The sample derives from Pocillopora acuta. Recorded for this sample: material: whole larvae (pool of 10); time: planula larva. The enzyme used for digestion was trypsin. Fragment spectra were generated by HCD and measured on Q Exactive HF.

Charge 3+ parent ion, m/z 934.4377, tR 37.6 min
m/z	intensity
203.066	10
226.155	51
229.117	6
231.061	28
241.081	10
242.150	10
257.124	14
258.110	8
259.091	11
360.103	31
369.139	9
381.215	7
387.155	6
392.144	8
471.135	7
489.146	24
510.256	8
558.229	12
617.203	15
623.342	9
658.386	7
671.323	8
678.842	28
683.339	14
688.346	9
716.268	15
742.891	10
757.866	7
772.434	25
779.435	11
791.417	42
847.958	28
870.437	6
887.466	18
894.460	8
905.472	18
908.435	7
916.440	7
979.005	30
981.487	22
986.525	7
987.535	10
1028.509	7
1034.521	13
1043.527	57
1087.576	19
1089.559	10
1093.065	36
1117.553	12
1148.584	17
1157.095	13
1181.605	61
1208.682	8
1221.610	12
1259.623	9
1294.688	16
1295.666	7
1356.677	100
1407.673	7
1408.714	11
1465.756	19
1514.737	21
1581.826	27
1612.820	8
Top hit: DDEEQVEFDLPKPGDTVDQQLLDR [0.99]
Matched intensity: 70%
Bonds covered: 16 of 23
Cleavage: one end was not made by the enzyme
Assignments: 203.07 = a2, 226.16 = int(PK), 229.12 = int(VE), 231.06 = b2, 241.08 = int(EE-H2O), 242.15 = int(QL), 257.12 = int(QQ), 258.11 = int(EQ), 259.09 = int(EE), 360.10 = b3, 369.14 = int(EEQ-H2O), 387.16 = int(EEQ), 392.14 = int(EFD), 471.14 = b4-H2O, 489.15 = b4, 617.20 = b5, 678.84 = y12^2, 716.27 = b6, 742.89 = y13^2, 772.43 = y6, 791.42 = y14^2, 847.96 = y15^2, 870.44 = y7-NH3, 887.47 = y7, 905.47 = y16^2, 979.01 = y17^2, 986.53 = y8, 1034.52 = y18-H2O^2, 1043.53 = y18^2, 1087.58 = y9, 1093.07 = y19^2, 1148.58 = y20-NH3^2, 1157.10 = y20^2, 1221.61 = y21^2, 1259.62 = y11, 1356.68 = y12, 1581.83 = y14